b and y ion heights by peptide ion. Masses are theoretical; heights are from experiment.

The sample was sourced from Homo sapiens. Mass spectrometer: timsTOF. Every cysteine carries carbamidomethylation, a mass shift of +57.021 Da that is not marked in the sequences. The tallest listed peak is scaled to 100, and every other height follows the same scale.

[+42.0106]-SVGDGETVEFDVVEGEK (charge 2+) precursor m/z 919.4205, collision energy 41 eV
peak 286.140 / 79.0 (b3)
peak 333.177 / 42.8 (y3)
peak 401.167 / 92.4 (b4)
peak 462.219 / 100.0 (y4)
peak 561.288 / 79.0 (y5)
peak 660.356 / 27.7 (y6)
peak 688.278 / 84.0 (b7)
peak 775.383 / 86.6 (y7)
peak 916.389 / 53.8 (b9)
peak 1051.494 / 73.1 (y9)
peak 1150.563 / 27.7 (y10)
peak 1251.610 / 32.8 (y11)
peak 1609.723 / 79.0 (y15)

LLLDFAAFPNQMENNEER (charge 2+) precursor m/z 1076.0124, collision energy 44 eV
peak 602.355 / 44.0 (b5)
peak 661.290 / 59.0 (y5)
peak 673.392 / 100.0 (b6)
peak 744.429 / 100.0 (b7)
peak 891.497 / 32.0 (b8)
peak 1049.432 / 88.0 (y8)
peak 1163.475 / 55.0 (y9)
peak 1260.527 / 53.0 (y10)
peak 1407.596 / 46.0 (y11)
peak 1478.633 / 63.0 (y12)

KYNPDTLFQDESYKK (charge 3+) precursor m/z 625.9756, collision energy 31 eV
peak 438.271 / 32.5 (y3)
peak 522.753 / 88.6 (y8 2+)
peak 525.303 / 91.8 (y4)
peak 654.346 / 100.0 (y5)
peak 719.336 / 35.0 (b6)
peak 735.859 / 74.8 (y12 2+)
peak 769.373 / 84.6 (y6)
peak 832.420 / 42.3 (b7)
peak 897.431 / 32.5 (y7)
peak 1222.574 / 40.6 (b10)

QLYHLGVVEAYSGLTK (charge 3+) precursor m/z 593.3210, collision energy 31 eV
peak 242.150 / 9.8 (b2)
peak 248.160 / 29.2 (y2)
peak 356.692 / 20.6 (b6 2+)
peak 361.245 / 12.9 (y3)
peak 405.213 / 9.4 (b3)
peak 406.227 / 28.8 (b7 2+)
peak 418.266 / 17.1 (y4)
peak 455.761 / 23.9 (b8 2+)
peak 484.258 / 23.5 (y9 2+)
peak 505.298 / 62.6 (y5)
peak 520.282 / 21.8 (b9 2+)
peak 542.272 / 15.3 (b4)
peak 555.801 / 21.6 (b10 2+)
peak 562.303 / 27.3 (y11 2+)
peak 637.332 / 25.5 (b11 2+)
peak 655.356 / 23.1 (b5)
peak 668.361 / 88.8 (y6)
peak 687.375 / 16.3 (y13 2+)
peak 712.378 / 29.6 (b6)
peak 739.398 / 82.2 (y7)
peak 768.906 / 20.0 (y14 2+)
peak 811.446 / 59.0 (b7)
peak 825.448 / 15.1 (y15 2+)
peak 868.441 / 100.0 (y8)
peak 910.515 / 8.6 (b8)
peak 967.509 / 24.7 (y9)
peak 1039.557 / 6.7 (b9)
peak 1066.578 / 9.4 (y10)
peak 1110.594 / 11.0 (b10)
peak 1123.599 / 11.8 (y11)
peak 1236.683 / 7.6 (y12)
peak 1373.742 / 19.6 (y13)

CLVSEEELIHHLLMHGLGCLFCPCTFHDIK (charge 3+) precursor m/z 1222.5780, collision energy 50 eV
peak 274.122 / 50.0 (b2)
peak 375.224 / 90.7 (y3)
peak 589.260 / 100.0 (y9 2+)
peak 912.915 / 66.9 (y15 2+)
peak 1171.576 / 93.2 (b20 2+)

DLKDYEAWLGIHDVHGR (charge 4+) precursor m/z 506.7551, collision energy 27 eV
peak 360.680 / 75.8 (y6 2+)
peak 369.199 / 100.0 (y3)
peak 417.222 / 74.6 (y7 2+)
peak 418.195 / 97.6 (b7 2+)
peak 445.733 / 87.3 (y8 2+)
peak 468.268 / 58.2 (y4)
peak 472.240 / 47.9 (b4)
peak 502.275 / 90.9 (y9 2+)
peak 583.295 / 23.6 (y5)
peak 595.315 / 81.8 (y10 2+)
peak 630.833 / 42.4 (y11 2+)
peak 635.304 / 22.4 (b5)
peak 720.354 / 27.9 (y6)
peak 721.359 / 24.9 (b12 2+)
peak 764.346 / 69.7 (b6)
peak 835.383 / 57.6 (b7)
peak 890.459 / 27.3 (y8)
peak 1003.543 / 22.4 (y9)
peak 1021.463 / 70.9 (b8)